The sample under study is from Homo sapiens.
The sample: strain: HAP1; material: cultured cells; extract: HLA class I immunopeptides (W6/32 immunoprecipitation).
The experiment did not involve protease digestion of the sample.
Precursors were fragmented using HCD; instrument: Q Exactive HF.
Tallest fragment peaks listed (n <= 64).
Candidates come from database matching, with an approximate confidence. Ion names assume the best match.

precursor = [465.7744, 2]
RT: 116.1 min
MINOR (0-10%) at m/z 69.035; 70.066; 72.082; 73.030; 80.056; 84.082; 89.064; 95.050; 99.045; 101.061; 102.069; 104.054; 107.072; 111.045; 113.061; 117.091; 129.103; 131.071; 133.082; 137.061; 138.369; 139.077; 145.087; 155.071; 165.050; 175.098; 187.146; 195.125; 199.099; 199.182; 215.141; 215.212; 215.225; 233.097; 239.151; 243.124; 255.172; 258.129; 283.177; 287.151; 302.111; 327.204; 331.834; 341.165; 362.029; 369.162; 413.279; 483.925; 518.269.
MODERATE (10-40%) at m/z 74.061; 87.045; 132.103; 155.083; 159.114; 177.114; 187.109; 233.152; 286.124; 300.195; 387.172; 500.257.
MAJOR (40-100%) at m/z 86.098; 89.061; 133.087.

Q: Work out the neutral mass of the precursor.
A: 929.534 Da. Working: subtract the proton mass 1.00728 from the m/z, then multiply by 2.

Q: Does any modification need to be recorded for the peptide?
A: Negative.

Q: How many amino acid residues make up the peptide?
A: It has 9 residues.

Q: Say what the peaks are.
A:
  132.10 y1 +L
  233.15 y2 +T
  518.27 y5 +PGM
  187.11 b2 +SV
  300.20 b3 +I
  413.28 b4 +I
  215.14 y2-H2O
  500.26 y5-H2O
  159.11 a2
  286.12 internal PGM
  387.17 internal PGMT
  70.07 immonium P
  72.08 immonium V
  74.06 immonium T
  86.10 immonium L/I
  104.05 immonium M

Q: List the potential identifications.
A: SVIIPGMTL
Conf.: 99%
Close rivals: n/a

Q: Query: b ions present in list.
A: b2, b3 and b4.

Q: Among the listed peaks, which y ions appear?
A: y1, y2 and y5.